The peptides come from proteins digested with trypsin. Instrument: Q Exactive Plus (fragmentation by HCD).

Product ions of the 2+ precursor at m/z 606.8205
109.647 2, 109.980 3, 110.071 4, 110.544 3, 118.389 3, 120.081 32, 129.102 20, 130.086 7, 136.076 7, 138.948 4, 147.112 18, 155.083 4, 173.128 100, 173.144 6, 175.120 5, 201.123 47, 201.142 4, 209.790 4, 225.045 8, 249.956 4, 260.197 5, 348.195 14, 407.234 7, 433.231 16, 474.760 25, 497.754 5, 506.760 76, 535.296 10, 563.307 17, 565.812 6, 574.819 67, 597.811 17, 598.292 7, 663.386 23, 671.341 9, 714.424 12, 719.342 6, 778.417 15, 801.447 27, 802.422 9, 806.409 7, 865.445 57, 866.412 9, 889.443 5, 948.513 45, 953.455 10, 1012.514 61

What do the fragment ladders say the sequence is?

Given a precursor m/z of 606.8205 and a charge of 2+, the neutral mass equals 1211.626 Da.

The y ladder begins at 19.018 (water plus a proton) and is read from the C-terminus:
y1 147.112: +128.094 = K
y2 260.197: +113.085 = L/I
y3 407.234: +147.037 = M(+15.99)
y4 535.296: +128.062 = Q
y5 663.386: +128.090 = K
y6 778.417: +115.031 = D
y7 865.445: +87.028 = S
y8 1012.514: +147.069 = F
Gap between the last y ion and the whole peptide (MH+): 200.12 = maybe L/I + S, or T + V; order not shown

From a start of one proton (1.007), the b ions read from the N-terminal end:
b2 201.123: +200.116 = maybe L/I + S, or T + V; order not shown
b3 348.195: +147.072 = F
b 806.409: +458.214 = an unassigned stretch
b 953.455: +147.046 = M(+15.99)
Remaining mass between the last b ion and MH+ - H2O: 241.17 = maybe K + L/I; order not shown

Putting the steps together: [gap 200.116]FSDKQM[+15.9949]LK. This is not a full sequence. L is written for L/I.

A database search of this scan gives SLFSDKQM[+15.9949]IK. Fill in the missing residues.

200.116 = SL (calculated 200.116)
Its calculated mass is 1211.622 Da, and the precursor gives 1211.626.

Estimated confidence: 0.99
Assignments: 147.11 is y1; 260.20 is y2; 407.23 is y3; 535.30 is y4; 663.39 is y5; 778.42 is y6; 865.45 is y7; 433.23 is y7++; 1012.51 is y8; 506.76 is y8++; 563.31 is y9++; 201.12 is b2; 348.20 is b3; 806.41 is b7; 953.46 is b8; 129.10 is y1-H2O; 130.09 is y1-NH3; 801.45 is y7-CH4SO; 948.51 is y8-CH4SO; 474.76 is y8-CH4SO++; 497.75 is y8-H2O++; 889.44 is b8-CH4SO; 173.13 is a2; 574.82 is prec-CH4SO++; 597.81 is prec-H2O++; 120.08 is imm F